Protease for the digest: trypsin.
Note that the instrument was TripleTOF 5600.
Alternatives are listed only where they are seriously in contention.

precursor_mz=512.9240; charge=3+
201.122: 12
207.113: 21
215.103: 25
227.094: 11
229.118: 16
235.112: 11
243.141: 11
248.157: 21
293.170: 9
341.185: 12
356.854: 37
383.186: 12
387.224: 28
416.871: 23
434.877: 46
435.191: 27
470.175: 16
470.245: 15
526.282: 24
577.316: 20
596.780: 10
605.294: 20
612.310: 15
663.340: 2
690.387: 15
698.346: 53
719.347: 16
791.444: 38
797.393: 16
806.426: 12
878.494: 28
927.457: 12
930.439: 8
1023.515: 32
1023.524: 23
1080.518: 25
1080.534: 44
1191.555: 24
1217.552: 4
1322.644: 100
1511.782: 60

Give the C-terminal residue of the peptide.
K, that is, lysine.

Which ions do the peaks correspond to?
m/z 470.25: y4+
m/z 698.35: y6+
m/z 1023.52: y9+
m/z 1080.53: y10+
m/z 605.29: y11++
m/z 1322.64: y12+
m/z 719.35: y13++
m/z 215.10: b2+
m/z 1191.56: y11-H2O+
m/z 596.78: y11-NH3++

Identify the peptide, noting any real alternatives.
1. VDIEGPEVDIEGHK, secure